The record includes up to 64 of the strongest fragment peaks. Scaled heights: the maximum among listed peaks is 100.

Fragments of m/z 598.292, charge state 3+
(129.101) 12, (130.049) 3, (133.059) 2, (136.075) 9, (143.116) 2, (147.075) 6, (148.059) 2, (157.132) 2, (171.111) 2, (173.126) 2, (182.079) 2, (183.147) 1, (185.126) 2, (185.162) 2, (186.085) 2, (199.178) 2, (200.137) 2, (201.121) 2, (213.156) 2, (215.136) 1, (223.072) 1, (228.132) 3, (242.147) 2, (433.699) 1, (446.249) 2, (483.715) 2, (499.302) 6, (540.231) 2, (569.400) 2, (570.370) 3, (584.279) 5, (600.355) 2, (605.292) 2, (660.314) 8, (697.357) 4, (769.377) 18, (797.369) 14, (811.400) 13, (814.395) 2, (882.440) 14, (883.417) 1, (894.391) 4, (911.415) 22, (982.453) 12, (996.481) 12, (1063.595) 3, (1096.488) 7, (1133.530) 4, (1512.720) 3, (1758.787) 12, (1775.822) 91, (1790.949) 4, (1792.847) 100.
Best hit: GGGRAFNHNANLFRFD (fairly high, 90%)
Modified residues: none
Molecular formula: C79H113N27O22
Calculated monoisotopic mass: 1791.8553 Da
Share of listed intensity explained: 55%
From protein: Neuropeptide-Like Protein (nlp-9, H2KZL2)
Organism: Caenorhabditis elegans
Observed mass: 1791.854 Da
Order not shown by the fragments: G1-N7, F13-D16
Ions assigned:
540.23,b11-17^2
584.28,y4
605.29,b12^2
660.31,b7
697.36,y5
769.38,a8
797.37,b8
811.40,y6
882.44,y7
883.42,a9
894.39,b9-17
911.42,b9
982.45,b10
996.48,y8
1096.49,b11
1133.53,y9
1792.85,parent

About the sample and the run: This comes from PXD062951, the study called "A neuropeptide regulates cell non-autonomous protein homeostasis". The sample is from Caenorhabditis elegans. Recorded for this sample: material: whole worms (adult hermaphrodites); time: day 2 of adulthood; medium: liquid culture with E. coli OP50; extract: methanol/water/acetic acid peptide extract, delipidated, size-excluded, C18 desalted. No protease step here; the peptides were measured undigested. Analysis was carried out on Q Exactive.